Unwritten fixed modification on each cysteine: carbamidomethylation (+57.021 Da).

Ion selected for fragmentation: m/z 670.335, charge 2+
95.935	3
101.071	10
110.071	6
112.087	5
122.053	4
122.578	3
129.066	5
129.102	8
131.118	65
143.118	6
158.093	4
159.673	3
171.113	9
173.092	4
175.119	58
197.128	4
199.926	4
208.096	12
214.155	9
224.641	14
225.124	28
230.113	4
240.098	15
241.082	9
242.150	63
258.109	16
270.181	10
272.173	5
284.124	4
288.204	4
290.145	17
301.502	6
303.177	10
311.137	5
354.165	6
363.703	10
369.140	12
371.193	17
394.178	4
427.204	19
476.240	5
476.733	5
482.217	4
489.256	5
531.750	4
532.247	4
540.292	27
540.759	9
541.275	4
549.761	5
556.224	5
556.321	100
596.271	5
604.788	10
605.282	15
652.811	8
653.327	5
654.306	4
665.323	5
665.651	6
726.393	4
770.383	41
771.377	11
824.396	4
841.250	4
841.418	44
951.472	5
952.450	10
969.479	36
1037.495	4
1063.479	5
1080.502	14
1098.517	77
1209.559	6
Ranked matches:
1. LQEQATELHDR, 99%
Modified residues: none
Explained intensity: 61%
Bonds covered: 8 of 10
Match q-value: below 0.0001
Residues the ladder does not order: L1-Q2, T6-E7
Peak labels: 175.119 y1; 290.145 y2; 427.204 y3; 540.292 y4; 770.383 y6; 841.418 y7; 969.479 y8; 1098.517 y9; 549.761 y9(2+); 242.150 b2; 371.193 b3; 158.093 y1-NH3; 824.396 y7-NH3; 951.472 y8-H2O; 952.450 y8-NH3; 476.240 y8-H2O(2+); 476.733 y8-NH3(2+); 1080.502 y9-H2O; 540.759 y9-H2O(2+); 1209.559 y10-NH3; 604.788 y10-H2O(2+); 605.282 y10-NH3(2+); 225.124 b2-NH3; 354.165 b3-NH3; 482.217 b4-NH3; 653.327 b6-H2O; 654.306 b6-NH3; 214.155 a2; 173.092 internal-AT; 230.113 internal-QE-CO; 240.098 internal-QE-H2O; 258.109 internal-QE; 101.071 Imm-Q; 110.071 Imm-H; 112.087 Imm-R-NH3

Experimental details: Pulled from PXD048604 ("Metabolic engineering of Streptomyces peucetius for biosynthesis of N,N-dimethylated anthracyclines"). Material from Streptomyces peucetius subsp. caesius was analysed. Protease for the digest: trypsin. Setup: Q Exactive HF, HCD.